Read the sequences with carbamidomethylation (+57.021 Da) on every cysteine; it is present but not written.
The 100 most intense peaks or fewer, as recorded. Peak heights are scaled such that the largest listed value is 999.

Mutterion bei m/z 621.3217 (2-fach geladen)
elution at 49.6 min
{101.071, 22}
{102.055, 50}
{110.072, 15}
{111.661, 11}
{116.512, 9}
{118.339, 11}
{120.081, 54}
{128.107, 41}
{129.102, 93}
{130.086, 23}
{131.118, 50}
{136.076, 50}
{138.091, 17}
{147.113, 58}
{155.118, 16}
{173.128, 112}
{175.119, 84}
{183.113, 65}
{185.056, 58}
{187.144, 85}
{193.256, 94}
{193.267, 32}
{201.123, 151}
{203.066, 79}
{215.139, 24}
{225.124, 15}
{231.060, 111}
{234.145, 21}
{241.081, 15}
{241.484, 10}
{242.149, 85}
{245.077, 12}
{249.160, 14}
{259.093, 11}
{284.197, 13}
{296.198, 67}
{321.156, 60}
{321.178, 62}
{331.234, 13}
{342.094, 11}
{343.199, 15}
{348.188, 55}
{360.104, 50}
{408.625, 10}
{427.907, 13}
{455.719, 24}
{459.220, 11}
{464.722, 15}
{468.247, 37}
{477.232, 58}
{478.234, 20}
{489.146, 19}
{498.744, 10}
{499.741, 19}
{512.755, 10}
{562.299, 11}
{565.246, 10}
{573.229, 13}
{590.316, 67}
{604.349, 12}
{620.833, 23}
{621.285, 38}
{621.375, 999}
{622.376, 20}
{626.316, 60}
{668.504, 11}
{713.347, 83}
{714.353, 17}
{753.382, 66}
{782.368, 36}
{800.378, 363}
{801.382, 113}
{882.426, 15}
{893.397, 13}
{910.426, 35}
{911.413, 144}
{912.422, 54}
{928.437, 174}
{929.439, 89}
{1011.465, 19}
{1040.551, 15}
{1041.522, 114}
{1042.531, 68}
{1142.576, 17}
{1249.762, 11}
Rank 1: VTIQSSGTFSSK
Confidence in the match: 0.99
Formula: C53H88N14O20 | Calculated monoisotopic mass: 1240.6299 Da | Precursor mass error: -0.9 ppm | Matched intensity: 49% | From protein: Alpha-2-macroglobulin (A2M, P01023) | Measured neutral mass: 1240.629 Da | Order taken from the database: G7-T8
Identified fragments: 147.113 (y1+); 234.145 (y2+); 321.178 (y3+); 468.247 (y4+); 626.316 (y6+); 713.347 (y7+); 800.378 (y8+); 928.437 (y9+); 464.722 (y9++); 1041.522 (y10+); 1142.576 (y11+); 201.123 (b2+); 129.102 (y1-H2O+); 130.086 (y1-NH3+); 782.368 (y8-H2O+); 910.426 (y9-H2O+); 911.413 (y9-NH3+); 455.719 (y9-H2O++); 512.755 (y10-NH3++); 183.113 (b2-H2O+); 296.198 (b3-H2O+); 173.128 (a2+); 187.144 (int. TI-CO); 215.139 (int. TI); 242.149 (int. IQ); 343.199 (int. TIQ); 101.071 (Q immonium); 120.081 (F immonium); 714.353 (y7+ isotope); 801.382 (y8+ isotope); 912.422 (y9-NH3+ isotope); 929.439 (y9+ isotope); 1042.531 (y10+ isotope)

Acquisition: Organism of origin: Homo sapiens. Recorded for this sample: extract: depleted plasma, basic reversed-phase peptide fraction; fraction: 7. Precursors were fragmented using HCD.